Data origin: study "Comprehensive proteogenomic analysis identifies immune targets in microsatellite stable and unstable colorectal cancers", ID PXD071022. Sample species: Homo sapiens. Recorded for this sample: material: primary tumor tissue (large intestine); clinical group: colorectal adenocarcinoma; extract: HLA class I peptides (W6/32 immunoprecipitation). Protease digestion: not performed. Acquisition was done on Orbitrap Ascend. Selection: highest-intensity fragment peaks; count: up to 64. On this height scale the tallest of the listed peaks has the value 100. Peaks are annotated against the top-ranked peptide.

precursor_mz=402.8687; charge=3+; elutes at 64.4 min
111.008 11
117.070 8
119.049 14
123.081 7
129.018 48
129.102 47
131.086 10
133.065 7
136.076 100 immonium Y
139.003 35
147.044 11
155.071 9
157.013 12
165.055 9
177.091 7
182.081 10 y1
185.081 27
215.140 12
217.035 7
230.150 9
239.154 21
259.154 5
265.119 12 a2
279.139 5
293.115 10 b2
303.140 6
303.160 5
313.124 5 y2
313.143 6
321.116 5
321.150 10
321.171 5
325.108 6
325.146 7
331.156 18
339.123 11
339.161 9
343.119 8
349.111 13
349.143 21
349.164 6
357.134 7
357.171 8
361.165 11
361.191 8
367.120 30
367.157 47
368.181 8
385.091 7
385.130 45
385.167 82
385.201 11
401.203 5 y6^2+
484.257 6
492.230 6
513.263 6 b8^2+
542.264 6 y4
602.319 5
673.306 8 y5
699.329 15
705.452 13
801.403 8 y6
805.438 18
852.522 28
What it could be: {"YEIKMTKMY": "99%"}
Modified residues: none
Formula: C55H87N11O15S2
Calculated monoisotopic mass: 1205.5825 Da
Mass error: +1.5 ppm
Source protein: Metalloproteinase inhibitor 1 (TIMP1, P01033)
Organism: Homo sapiens
Observed mass: 1205.584 Da
Stretches of unproven order: Y1-E2, T6-K7